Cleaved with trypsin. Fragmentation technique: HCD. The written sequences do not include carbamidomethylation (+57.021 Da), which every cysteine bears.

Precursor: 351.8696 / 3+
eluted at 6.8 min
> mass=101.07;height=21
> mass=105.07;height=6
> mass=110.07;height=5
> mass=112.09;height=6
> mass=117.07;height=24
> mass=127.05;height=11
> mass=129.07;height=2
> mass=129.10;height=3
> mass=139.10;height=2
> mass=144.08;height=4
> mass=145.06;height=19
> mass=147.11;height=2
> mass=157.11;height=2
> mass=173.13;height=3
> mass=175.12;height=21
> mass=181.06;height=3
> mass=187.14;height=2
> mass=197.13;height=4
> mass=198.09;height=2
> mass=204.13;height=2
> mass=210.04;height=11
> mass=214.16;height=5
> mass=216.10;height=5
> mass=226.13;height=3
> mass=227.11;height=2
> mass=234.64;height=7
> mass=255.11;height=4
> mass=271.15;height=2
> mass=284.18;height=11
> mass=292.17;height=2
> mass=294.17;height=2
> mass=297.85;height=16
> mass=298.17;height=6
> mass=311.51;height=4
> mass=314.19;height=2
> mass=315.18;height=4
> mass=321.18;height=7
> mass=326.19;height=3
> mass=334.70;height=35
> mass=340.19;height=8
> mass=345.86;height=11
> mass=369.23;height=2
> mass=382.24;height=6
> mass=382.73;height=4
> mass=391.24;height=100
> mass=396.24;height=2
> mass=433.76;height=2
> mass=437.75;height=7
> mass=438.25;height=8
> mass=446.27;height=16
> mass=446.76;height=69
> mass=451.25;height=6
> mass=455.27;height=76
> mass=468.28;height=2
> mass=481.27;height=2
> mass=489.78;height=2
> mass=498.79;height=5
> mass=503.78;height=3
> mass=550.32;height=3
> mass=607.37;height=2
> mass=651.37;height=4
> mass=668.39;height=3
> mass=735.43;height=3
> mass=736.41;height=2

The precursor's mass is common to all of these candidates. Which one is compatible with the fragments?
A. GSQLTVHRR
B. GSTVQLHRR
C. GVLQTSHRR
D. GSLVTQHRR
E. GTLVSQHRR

Answer: A
Per candidate, the matched b and y ions number 10 for A, 6 for B, 4 for C, 6 for D and 4 for E.

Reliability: near certain, 99%
Peaks accounted for:
* 101.07 = immonium Q
* 110.07 = immonium H
* 112.09 = immonium R-NH3
* 117.07 = a2
* 127.05 = b2-H2O
* 145.06 = b2
* 157.11 = y1-H2O
* 175.12 = y1
* 198.09 = int SQ-H2O
* 216.10 = int SQ
* 226.13 = y3-NH3++
* 234.64 = y3++
* 255.11 = b3-H2O
* 284.18 = y4++
* 294.17 = int HR
* 314.19 = y2-NH3
* 326.19 = y5-NH3++
* 334.70 = y5++
* 345.86 = precursor-H2O+++
* 382.24 = y6-H2O++
* 382.73 = y6-NH3++
* 391.24 = y6++
* 446.27 = y7-H2O++
* 446.76 = y7-NH3++
* 451.25 = y3-NH3
* 455.27 = y7++
* 468.28 = y3
* 489.78 = y8-H2O++
* 498.79 = y8++
* 550.32 = y4-NH3
* 651.37 = y5-NH3
* 668.39 = y5